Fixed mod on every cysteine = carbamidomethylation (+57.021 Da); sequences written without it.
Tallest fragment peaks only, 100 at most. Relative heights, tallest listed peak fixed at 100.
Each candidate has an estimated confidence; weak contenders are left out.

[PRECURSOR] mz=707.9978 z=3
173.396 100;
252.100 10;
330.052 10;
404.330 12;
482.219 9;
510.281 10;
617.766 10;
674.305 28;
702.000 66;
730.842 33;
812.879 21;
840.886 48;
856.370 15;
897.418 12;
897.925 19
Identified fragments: 674.305 y12++, 730.842 y13++ +L, 840.886 y15++ +GY, 897.418 y16++ +L, 482.219 b5-NH3, 856.370 b16-H2O++, 702.000 prec-H2O+++, 897.925 y16++ 13C
Peptide: QAELGYLYCGDHGAGHFVK [tentative, 60%]

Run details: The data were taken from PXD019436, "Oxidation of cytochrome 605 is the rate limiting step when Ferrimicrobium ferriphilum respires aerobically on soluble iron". The sample originates from Ferrimicrobium acidiphilum DSM 19497. Sample details: run type: fraction series; strain: DSM 19497; material: cells; fraction: basic reverse phase fraction 10. The proteins had been digested by trypsin. Instrument = Orbitrap Fusion; fragmentation = HCD.